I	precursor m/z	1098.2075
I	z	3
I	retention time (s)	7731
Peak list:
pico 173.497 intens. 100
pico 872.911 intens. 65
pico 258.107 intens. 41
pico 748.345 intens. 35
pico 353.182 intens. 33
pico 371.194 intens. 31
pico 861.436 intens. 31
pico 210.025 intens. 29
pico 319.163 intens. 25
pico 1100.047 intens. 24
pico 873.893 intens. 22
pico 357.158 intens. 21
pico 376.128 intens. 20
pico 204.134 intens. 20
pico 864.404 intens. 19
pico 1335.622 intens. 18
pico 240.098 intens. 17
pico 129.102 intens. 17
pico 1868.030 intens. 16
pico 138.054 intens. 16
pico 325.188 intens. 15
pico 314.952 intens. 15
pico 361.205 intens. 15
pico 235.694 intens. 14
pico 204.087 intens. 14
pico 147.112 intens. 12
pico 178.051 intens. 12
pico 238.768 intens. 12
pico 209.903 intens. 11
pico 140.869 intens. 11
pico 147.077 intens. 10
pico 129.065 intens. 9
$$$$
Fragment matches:
ion	m/z
y16++	872.911
b2+	258.107
y7+	748.345
b3-H2O+	353.182
b3+	371.194
y8+	861.436
y3+	319.163
internal-PMQ	357.158
y2+	204.134
y16-NH3++	864.404
b11-NH3+	1335.622
b2-H2O+	240.098
y1-H2O+	129.102
y1+	147.112
Matches:
- EQIVEGYYLKEPVPMQDQGQVLNDTVDGK	highly likely
Modifications: none
Calculated mass: 3291.5969 Da
Mass error: +1.1 ppm
Matched intensity: 51%
Cleavages seen: 8 of 28
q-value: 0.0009
Organism: Mus musculus
Measured neutral mass: 3291.601 Da
Order not fixed by the main ion series: E1-Q2, V4-V13, P14-V21, N23-V26

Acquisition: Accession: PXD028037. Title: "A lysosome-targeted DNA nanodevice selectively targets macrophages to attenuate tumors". The analysed material came from Mus musculus. Proteins were digested with trypsin. Data were collected with HCD fragmentation on Orbitrap Fusion Lumos.